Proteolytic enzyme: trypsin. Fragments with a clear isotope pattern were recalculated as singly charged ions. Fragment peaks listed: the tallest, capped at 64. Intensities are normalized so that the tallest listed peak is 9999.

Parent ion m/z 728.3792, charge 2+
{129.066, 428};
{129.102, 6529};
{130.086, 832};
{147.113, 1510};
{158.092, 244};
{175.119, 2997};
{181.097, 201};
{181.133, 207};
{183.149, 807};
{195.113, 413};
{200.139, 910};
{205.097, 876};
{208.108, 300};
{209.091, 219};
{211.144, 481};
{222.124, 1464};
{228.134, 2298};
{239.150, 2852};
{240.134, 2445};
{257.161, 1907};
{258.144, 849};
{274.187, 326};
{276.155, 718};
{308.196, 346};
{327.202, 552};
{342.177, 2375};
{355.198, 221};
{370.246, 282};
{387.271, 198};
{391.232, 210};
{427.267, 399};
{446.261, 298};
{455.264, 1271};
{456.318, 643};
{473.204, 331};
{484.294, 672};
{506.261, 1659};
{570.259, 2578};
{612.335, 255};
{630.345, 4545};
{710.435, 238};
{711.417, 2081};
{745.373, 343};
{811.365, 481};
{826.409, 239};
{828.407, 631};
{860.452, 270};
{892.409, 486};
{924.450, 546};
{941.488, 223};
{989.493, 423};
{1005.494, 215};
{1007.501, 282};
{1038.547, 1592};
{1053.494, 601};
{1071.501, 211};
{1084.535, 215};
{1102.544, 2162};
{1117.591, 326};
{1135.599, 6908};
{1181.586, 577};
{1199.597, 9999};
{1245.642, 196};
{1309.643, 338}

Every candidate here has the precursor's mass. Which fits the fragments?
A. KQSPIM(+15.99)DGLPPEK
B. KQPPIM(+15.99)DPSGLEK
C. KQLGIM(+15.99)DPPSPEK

B = KQPPIM(+15.99)DPSGLEK.

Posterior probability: 99%
Peak identities:
129.102	y1-H2O
130.086	y1-NH3
147.113	y1
183.149	int(PI-CO)
195.113	int(PP)
211.144	int(PI)
239.150	b2-H2O
240.134	b2-NH3
257.161	b2
258.144	y2-H2O
276.155	y2
308.196	int(PPI)
355.198	int(PSGL)
446.261	y4
473.204	int(PIM(+15.99)D)
570.259	int(PPIM(+15.99)D)
612.335	y6-H2O
630.345	y6
745.373	y7
826.409	b7
828.407	y8-CH4SO
892.409	y8
941.488	y9-CH4SO
1005.494	y9
1038.547	y10-CH4SO
1084.535	y10-H2O
1102.544	y10
1135.599	y11-CH4SO
1181.586	y11-H2O
1199.597	y11
1245.642	b12-CH4SO
1309.643	b12